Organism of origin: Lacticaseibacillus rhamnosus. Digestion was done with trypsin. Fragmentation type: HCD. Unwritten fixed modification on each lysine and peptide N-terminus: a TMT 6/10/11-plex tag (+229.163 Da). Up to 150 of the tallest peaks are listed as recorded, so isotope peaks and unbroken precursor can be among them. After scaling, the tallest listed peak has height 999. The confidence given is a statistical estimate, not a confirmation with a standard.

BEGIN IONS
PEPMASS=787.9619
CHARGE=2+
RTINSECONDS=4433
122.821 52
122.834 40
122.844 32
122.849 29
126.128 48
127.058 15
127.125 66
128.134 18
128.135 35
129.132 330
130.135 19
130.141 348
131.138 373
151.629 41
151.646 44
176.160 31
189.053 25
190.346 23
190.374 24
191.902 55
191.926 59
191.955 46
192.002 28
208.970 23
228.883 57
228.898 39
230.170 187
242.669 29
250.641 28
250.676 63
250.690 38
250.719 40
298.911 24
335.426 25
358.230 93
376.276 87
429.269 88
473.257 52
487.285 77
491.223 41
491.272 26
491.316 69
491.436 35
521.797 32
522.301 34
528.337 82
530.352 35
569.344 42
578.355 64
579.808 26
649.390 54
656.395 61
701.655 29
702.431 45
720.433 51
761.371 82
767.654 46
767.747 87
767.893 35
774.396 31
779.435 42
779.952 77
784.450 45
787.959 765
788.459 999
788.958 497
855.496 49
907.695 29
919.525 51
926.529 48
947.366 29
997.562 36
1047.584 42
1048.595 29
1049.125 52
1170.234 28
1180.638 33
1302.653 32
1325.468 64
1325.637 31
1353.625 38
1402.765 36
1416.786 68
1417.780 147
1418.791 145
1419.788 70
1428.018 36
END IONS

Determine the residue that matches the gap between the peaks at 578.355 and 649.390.
Difference 71.035, in line with alanine (A) (residue mass 71.037).

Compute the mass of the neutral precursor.
1573.909 Da; that is (m/z − 1.00728) times 2.

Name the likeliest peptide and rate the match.
1) QAVQQAAAAMK	99%

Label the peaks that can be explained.
* 126.128 = tag reporter
* 127.125 = tag reporter
* 128.134 = tag reporter
* 128.135 = tag reporter
* 129.132 = tag reporter
* 130.135 = tag reporter
* 130.141 = tag reporter
* 131.138 = tag reporter
* 230.170 = tag ion
* 358.230 = b1
* 376.276 = y1
* 429.269 = b2
* 528.337 = b3
* 578.355 = y3
* 649.390 = y4
* 656.395 = b4
* 720.433 = y5
* 784.450 = b5
* 787.959 = p(2+)
* 788.459 = p(2+) isotope
* 788.958 = p(2+) 2nd isotope
* 855.496 = b6
* 919.525 = y7
* 926.529 = b7
* 997.562 = b8
* 1047.584 = y8
* 1048.595 = y8 isotope

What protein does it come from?
Peptidase M16 (BWR10_04135, A0AAX0K2Y6), residues 397 to 407; number of other genes with the same peptide: 2.